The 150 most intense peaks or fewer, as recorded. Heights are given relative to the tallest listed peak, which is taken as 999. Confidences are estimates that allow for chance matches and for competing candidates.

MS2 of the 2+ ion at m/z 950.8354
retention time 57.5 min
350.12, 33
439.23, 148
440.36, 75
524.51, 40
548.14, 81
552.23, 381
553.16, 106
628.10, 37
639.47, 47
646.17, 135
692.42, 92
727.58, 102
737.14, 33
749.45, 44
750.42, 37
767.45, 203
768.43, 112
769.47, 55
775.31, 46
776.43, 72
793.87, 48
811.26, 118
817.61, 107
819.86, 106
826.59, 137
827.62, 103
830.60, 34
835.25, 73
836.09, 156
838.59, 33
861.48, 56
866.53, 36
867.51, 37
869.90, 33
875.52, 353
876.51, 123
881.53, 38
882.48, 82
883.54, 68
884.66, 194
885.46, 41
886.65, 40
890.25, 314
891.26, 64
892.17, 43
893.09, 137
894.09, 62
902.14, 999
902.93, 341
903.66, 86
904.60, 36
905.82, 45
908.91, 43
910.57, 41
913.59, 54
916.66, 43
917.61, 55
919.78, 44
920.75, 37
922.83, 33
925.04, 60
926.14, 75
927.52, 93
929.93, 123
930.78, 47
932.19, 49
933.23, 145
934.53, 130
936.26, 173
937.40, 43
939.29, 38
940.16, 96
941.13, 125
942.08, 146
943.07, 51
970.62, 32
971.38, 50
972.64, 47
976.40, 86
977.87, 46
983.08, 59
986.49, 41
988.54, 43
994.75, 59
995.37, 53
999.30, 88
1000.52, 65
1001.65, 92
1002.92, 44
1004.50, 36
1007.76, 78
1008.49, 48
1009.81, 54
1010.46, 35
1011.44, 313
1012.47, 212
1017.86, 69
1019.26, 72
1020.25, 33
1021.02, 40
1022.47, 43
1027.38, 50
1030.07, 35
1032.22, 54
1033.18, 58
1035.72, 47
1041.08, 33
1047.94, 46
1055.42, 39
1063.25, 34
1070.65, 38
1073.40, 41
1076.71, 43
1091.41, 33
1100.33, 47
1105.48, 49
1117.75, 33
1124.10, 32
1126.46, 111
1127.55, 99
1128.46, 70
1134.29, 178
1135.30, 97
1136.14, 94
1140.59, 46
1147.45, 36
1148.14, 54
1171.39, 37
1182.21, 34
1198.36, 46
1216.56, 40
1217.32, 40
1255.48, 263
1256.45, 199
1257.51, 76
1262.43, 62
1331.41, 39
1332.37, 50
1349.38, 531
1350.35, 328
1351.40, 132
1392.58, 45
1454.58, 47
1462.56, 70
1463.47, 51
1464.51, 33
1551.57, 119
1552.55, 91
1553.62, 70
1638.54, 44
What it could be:
* YFQISQDEDES[+79.9663]ESED [90%]
* YFQISQDEDESES[+79.9663]ED [5%]
These differ only in where the modification sits.
Chemical formula: C75H106N17O39P
Theoretical neutral mass: 1899.6571 Da
From protein: Ribosomal protein eL22-like (RPL22L1, Q6P5R6)
Position in protein: 108-122
Organism: Homo sapiens
Order taken from the database: Y1-Q3, S11-E12, E14-D15
Fragment annotation (best match):
mz,ion
350.12,y3 +SED
646.17,y5 +S[+79.9663]E
775.31,y6 +E
890.25,y7 +D
1019.26,y8 +E
1134.29,y9 +D
1262.43,y10 +Q
1349.38,y11 +S
1462.56,y12 +I
439.23,b3 +YFQ
552.23,b4 +I
767.45,b6 +SQ
882.48,b7 +D
1011.44,b8 +E
1126.46,b9 +D
1255.48,b10 +E
1551.57,b12 +S[+79.9663]E
1638.54,b13 +S
548.14,y5-98
1331.41,y11-18
1332.37,y11-17
749.45,b6-18
902.14,prec-98(2+)
942.08,prec-18(2+)
553.16,b4 isotope
768.43,b6 isotope
891.26,y7 isotope
1012.47,b8 isotope
1020.25,y8 isotope
1127.55,b9 isotope
1135.30,y9 isotope
1256.45,b10 isotope
1350.35,y11 isotope
1463.47,y12 isotope
1552.55,b12 isotope

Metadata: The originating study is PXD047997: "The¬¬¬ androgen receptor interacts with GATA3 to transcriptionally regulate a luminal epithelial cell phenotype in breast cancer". Taxonomy: Homo sapiens. The protein sample was treated with trypsin for digestion. Instrument: LTQ Orbitrap Velos; fragmentation: CID. MS2 resolution: low (0.5 m/z tolerance).